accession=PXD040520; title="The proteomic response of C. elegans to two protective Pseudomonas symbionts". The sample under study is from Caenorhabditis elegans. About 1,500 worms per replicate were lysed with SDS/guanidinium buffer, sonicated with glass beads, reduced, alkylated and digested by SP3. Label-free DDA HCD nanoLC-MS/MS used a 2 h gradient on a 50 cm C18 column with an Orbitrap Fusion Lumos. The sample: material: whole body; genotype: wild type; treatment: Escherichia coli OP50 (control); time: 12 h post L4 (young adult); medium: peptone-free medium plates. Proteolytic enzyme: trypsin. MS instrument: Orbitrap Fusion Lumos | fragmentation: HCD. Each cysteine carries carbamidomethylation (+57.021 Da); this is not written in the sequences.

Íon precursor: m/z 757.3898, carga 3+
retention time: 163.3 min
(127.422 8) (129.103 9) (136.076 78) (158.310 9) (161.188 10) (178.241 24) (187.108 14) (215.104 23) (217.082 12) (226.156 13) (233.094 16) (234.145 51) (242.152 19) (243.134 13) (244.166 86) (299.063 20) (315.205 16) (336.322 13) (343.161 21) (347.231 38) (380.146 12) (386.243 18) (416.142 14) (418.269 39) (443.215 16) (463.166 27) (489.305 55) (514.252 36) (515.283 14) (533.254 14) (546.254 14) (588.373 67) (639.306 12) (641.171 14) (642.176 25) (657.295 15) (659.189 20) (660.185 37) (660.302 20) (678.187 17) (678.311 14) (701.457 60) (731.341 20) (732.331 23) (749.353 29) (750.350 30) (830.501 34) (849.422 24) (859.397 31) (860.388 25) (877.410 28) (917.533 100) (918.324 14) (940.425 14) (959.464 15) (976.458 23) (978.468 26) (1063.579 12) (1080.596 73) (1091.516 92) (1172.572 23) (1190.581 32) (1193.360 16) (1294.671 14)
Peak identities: {"234.145": "y2", "347.231": "y3", "418.269": "y4", "489.305": "y5", "588.373": "y6", "701.457": "y7", "830.501": "y8", "917.533": "y9", "1080.596": "y10", "678.311": "b6", "749.353": "b7", "877.410": "b8", "1091.516": "b10", "1190.581": "b11", "129.103": "y1-18", "1063.579": "y10-17", "660.302": "b6-18", "731.341": "b7-18", "732.331": "b7-17", "859.397": "b8-18", "860.388": "b8-17", "1172.572": "b11-18", "244.166": "a3", "187.108": "int. VD-28", "215.104": "int. VD", "217.082": "int. SE", "242.152": "int. VAA", "243.134": "int. EI", "343.161": "int. QVD", "380.146": "int. TYD", "136.076": "Y immonium"}
Shortlist:
1. LGTYDQAQVDVYSEIVAALSK 99%
Formula: C101H160N24O35
Calculated monoisotopic mass: 2269.1478 Da
Matched intensity: 66%
Bond coverage: 13 of 20
Protein match: Neprilysin (nep-22, Q22763)
Protein's organism: Caenorhabditis elegans
Neutral mass: 2269.148 Da
Residues the ladder does not order: L1-Q6, V9-D10, S20-K21